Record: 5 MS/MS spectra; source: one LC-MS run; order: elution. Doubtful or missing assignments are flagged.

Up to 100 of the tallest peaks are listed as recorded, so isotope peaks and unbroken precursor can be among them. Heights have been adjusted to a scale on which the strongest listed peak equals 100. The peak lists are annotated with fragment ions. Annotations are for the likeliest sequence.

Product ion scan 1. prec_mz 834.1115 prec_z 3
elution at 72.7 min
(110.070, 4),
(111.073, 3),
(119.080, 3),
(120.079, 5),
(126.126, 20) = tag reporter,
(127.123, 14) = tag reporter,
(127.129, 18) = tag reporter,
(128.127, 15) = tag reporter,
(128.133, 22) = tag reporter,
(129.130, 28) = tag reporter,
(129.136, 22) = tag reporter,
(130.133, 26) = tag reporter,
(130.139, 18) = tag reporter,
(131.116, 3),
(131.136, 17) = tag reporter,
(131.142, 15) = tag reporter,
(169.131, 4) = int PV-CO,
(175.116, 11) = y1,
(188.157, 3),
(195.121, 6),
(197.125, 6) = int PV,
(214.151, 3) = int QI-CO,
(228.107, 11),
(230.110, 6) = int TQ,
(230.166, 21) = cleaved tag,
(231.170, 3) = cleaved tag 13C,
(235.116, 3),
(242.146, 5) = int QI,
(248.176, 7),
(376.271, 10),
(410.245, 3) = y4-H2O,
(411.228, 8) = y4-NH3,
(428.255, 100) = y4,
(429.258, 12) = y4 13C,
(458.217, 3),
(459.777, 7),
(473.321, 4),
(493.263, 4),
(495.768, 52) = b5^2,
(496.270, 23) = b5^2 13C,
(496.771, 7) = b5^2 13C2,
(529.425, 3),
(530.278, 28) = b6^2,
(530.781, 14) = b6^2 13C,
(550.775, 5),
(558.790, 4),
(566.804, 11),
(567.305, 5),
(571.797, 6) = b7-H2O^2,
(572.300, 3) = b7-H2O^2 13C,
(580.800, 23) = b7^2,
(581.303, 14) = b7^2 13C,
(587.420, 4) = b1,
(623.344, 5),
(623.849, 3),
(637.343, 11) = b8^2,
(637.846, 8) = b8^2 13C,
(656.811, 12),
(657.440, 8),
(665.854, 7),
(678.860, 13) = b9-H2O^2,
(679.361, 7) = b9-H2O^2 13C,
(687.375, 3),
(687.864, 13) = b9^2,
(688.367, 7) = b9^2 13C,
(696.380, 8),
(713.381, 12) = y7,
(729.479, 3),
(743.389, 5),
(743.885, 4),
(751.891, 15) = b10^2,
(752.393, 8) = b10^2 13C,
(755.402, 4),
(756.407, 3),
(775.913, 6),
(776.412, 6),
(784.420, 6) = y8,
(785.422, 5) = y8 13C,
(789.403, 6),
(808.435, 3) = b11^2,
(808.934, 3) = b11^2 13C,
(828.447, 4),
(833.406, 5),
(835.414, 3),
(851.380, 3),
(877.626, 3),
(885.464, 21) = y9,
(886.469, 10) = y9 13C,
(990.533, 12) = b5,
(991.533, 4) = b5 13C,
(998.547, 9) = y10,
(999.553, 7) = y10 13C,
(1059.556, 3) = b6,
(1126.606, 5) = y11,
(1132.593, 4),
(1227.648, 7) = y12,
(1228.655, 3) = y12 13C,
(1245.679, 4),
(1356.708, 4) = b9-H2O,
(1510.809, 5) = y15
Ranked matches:
1. (tmt)-K(tmt)AC(cam)GDS(-h2o)TLTQITAGLDPVGR (0.85)
Formula: C101[13C]8H184N28[15N]2O34S; Explained intensity: 78%; Order not shown by the fragments: A2-D5, G14-D16, P17-G19

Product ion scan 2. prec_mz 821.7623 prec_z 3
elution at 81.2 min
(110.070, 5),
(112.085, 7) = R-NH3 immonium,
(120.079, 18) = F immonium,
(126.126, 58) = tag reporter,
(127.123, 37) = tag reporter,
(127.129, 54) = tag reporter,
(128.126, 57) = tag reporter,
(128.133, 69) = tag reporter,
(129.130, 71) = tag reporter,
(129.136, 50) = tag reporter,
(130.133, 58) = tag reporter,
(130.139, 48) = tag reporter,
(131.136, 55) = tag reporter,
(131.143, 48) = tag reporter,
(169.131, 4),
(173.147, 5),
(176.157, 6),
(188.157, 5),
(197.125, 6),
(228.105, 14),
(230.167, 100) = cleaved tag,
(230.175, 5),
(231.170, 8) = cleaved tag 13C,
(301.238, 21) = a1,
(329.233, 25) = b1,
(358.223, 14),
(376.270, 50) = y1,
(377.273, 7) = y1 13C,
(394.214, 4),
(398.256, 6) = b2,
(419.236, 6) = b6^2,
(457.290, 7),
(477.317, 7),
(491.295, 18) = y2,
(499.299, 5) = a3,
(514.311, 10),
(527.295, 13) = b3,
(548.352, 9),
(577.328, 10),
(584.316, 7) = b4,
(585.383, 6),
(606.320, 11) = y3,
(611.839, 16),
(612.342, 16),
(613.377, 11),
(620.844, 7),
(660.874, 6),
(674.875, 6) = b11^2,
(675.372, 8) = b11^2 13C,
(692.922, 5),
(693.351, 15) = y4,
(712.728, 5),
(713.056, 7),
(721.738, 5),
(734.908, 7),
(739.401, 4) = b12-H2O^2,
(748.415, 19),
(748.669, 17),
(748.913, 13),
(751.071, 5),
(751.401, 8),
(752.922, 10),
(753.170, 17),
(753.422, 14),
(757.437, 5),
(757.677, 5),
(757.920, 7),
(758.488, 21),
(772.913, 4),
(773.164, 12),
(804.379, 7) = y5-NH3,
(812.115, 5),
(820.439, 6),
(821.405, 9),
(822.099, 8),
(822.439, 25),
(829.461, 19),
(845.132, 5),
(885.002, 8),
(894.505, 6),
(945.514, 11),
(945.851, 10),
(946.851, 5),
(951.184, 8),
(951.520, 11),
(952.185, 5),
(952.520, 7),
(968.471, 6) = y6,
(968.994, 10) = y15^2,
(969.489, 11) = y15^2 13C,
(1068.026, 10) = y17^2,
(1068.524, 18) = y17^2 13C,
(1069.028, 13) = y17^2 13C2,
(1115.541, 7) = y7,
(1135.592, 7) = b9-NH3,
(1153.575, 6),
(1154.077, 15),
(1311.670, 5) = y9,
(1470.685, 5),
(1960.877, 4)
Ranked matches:
1. (tmt)-VS(-h2o)EGPRPFAPVFFQSDDK(tmt) (0.80)
2. (tmt)-VSE(-h2o)GPRPFAPVFFQSDDK(tmt) (0.05)

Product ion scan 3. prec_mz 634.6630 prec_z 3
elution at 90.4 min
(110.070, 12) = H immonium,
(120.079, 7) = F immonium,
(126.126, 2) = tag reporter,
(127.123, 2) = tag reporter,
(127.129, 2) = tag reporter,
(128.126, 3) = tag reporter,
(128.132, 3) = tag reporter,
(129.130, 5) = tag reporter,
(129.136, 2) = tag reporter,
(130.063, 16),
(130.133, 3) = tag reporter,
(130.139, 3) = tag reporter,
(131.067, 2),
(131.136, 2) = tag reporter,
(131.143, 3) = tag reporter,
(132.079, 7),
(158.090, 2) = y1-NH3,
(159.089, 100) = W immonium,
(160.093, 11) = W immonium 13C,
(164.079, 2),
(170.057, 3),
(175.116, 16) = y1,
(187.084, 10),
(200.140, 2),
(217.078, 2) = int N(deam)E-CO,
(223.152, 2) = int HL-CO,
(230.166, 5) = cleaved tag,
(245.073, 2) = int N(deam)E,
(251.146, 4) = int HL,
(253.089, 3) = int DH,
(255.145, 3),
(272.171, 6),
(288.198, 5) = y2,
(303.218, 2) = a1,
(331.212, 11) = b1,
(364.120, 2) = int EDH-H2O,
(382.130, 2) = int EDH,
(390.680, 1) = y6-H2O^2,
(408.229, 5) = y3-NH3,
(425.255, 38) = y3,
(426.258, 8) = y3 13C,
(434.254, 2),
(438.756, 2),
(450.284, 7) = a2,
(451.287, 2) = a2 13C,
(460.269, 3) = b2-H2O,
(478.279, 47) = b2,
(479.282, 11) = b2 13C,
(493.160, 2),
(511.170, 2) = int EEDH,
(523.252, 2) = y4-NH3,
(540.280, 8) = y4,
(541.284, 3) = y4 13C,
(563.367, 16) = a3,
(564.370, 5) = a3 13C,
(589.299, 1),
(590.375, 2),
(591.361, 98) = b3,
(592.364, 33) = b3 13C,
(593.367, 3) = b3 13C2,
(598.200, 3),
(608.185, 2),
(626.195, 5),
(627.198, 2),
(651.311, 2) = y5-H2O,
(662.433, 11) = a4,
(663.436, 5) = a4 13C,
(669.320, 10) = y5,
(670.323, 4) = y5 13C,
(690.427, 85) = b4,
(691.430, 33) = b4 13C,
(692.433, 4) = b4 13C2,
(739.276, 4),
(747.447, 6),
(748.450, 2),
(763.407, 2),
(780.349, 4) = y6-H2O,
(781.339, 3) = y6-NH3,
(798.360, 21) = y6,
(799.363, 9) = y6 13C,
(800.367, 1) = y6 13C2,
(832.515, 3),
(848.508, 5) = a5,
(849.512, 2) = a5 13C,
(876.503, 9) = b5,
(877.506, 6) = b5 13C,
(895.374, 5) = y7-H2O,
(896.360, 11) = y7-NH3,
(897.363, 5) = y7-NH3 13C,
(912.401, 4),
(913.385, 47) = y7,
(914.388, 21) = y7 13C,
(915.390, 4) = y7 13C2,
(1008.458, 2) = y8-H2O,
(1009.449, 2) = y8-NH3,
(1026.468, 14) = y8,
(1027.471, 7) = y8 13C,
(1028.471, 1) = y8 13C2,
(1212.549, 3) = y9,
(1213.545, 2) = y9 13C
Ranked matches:
1. (tmt)-TFLVWIN(deam)EEDHLR (0.99)
Formula: C85[13C]4H133N20[15N]O25; Explained intensity: 90%; Order not shown by the fragments: none

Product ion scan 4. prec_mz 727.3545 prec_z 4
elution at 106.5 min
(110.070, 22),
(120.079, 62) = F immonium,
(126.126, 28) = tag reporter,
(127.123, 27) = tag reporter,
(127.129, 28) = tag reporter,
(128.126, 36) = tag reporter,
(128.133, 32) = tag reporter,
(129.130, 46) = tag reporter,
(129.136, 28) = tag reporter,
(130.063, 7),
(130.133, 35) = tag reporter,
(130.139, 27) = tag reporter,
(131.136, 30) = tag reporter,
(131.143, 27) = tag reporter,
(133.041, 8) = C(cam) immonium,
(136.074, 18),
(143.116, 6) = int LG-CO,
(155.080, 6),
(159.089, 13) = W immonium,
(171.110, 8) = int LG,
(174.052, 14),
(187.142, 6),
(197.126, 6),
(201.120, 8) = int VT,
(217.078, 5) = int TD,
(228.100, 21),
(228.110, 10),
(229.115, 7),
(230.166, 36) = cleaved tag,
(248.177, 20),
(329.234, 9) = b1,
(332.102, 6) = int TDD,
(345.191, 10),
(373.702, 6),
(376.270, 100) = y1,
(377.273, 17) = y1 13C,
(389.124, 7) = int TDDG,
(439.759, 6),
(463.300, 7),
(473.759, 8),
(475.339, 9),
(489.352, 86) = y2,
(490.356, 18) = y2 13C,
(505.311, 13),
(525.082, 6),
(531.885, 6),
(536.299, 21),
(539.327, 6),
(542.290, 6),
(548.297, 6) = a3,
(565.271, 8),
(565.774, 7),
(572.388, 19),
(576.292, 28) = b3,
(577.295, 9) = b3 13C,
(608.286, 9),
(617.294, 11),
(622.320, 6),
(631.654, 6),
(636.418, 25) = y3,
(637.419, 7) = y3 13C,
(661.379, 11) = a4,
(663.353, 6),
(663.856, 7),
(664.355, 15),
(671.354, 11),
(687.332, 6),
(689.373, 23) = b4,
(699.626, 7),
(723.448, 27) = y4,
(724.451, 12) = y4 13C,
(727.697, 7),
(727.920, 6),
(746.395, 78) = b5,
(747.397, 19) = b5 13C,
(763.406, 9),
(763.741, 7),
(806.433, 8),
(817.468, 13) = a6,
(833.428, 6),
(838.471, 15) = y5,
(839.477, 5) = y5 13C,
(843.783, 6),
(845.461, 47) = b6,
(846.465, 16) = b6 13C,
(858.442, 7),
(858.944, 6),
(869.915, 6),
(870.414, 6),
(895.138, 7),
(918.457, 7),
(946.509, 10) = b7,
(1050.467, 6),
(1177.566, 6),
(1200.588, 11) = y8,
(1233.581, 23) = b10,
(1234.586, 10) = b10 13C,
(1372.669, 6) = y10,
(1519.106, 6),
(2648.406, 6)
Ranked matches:
1. (tmt)-VSC(cam)LGVTDDGMAVATGSW(diox)DSFLK(tmt) (0.90)
Formula: C120[13C]8H202N28[15N]2O42S2; Explained intensity: 71%; Order not shown by the fragments: S2-C3, D8-G10, M11-V13, A14-T15, G16-W18

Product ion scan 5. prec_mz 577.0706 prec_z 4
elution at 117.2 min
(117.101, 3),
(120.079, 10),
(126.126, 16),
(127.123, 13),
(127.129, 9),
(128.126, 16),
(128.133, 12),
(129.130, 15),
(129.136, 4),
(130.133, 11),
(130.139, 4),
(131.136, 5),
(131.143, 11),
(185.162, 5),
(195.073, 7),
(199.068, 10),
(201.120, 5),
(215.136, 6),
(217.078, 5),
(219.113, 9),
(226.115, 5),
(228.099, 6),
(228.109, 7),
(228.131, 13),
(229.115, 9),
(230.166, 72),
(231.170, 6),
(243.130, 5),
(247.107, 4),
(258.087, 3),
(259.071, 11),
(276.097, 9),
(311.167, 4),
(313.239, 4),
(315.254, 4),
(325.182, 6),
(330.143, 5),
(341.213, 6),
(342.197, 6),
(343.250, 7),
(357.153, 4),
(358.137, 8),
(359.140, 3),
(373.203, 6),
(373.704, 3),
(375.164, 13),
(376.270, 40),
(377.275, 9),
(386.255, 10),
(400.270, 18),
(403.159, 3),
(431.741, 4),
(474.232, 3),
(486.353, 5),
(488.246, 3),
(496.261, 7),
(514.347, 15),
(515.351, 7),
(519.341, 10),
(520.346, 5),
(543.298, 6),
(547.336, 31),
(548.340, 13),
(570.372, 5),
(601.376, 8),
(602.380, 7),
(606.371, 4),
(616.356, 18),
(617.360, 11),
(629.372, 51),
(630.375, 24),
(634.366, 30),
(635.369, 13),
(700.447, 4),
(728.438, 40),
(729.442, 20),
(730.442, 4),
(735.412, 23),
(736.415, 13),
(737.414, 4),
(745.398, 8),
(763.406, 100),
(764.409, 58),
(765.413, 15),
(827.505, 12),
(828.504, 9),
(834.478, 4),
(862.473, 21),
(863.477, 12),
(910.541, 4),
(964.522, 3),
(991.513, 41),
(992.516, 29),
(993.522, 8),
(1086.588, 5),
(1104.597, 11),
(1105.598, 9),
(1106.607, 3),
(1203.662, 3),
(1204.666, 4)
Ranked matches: no peptide assigned

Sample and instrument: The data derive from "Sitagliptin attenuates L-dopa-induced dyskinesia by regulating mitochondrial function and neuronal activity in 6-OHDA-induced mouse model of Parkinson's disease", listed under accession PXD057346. Sample organism: Mus musculus. Experimental condition: run type: fraction series; material: striatum; mixed conditions: vehicle + L-dopa and sitagliptin + L-dopa; fraction: fraction 09. Protease: trypsin. Note that the data were acquired on Orbitrap Exploris 240 with HCD fragmentation.